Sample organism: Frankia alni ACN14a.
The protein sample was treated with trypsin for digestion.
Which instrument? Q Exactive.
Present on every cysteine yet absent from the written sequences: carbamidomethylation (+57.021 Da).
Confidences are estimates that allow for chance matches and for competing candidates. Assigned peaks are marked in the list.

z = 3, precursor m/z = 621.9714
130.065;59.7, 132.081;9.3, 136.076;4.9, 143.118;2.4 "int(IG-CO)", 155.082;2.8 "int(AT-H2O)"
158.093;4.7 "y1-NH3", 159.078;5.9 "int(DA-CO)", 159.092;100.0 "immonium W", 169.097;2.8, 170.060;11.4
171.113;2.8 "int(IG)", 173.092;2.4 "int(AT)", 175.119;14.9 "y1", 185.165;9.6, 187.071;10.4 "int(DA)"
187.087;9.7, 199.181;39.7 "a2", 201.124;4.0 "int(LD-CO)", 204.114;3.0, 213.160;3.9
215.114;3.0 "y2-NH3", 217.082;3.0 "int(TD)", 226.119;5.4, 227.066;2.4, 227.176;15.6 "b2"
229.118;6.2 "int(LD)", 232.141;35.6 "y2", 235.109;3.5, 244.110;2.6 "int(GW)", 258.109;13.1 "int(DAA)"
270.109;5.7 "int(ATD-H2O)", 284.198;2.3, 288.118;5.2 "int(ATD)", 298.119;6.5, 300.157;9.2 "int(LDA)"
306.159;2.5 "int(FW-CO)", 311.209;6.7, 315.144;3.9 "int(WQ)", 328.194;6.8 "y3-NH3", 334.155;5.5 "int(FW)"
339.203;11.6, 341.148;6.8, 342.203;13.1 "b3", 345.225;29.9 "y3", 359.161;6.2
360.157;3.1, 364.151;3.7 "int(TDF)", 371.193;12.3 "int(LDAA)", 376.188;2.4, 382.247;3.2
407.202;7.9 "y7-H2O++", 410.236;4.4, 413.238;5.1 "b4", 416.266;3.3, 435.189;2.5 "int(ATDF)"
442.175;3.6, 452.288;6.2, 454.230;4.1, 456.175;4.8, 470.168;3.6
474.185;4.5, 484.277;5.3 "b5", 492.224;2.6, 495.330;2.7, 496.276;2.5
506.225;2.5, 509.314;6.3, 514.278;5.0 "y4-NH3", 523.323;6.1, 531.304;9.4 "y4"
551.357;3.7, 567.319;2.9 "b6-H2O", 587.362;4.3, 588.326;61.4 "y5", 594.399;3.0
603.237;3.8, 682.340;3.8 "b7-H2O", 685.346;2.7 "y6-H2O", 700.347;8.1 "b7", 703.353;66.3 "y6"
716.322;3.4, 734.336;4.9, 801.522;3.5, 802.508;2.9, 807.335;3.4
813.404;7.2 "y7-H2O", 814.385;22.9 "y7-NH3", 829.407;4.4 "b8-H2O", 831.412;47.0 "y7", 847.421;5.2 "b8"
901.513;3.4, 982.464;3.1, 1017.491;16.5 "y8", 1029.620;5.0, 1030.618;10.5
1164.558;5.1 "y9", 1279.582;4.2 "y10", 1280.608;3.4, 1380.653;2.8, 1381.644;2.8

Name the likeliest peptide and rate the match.
ILDAATDFWQDGWIGR (0.99)

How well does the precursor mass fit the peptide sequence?
The theoretical m/z is 621.9723, which gives an error of -1.5 ppm.